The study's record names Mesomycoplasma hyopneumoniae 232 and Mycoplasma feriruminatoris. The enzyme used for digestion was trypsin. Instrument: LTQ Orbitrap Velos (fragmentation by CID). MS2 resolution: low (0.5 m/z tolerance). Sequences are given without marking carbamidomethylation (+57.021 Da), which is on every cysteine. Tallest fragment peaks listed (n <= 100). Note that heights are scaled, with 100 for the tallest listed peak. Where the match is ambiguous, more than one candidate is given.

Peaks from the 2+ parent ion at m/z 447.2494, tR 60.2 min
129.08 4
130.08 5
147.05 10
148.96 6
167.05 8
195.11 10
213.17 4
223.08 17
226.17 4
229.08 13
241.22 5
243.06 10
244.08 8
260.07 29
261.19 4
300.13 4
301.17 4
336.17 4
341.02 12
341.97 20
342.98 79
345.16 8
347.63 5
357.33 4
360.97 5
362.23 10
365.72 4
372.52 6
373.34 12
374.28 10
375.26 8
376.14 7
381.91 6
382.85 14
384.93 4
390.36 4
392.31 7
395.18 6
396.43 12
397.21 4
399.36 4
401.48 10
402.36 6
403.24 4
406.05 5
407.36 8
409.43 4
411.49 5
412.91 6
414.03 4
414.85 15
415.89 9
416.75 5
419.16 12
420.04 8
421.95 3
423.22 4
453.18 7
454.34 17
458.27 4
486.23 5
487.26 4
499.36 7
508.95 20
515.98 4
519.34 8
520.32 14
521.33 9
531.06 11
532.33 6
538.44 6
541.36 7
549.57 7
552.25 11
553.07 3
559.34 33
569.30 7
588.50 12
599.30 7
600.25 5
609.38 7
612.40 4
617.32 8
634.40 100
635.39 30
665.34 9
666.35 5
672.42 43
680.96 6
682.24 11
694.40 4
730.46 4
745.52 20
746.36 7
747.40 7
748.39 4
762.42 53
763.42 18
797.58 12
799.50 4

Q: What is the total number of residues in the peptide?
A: 7 residues long.

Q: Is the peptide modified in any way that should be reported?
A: Modifications to report: none.

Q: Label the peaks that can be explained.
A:
147.05	y1
373.34	y3
520.32	y4
634.40	y5
762.42	y6
260.07	b2
129.08	y1-H2O
130.08	y1-NH3
243.06	b2-NH3
617.32	y5-NH3 or b5-NH3
635.39	y5 13C
763.42	y6 13C

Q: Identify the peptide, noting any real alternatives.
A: MQNFIIK, 98%

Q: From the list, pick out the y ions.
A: y1, y3, y4, y5 and y6.

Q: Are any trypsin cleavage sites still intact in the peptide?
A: Missed sites: 0.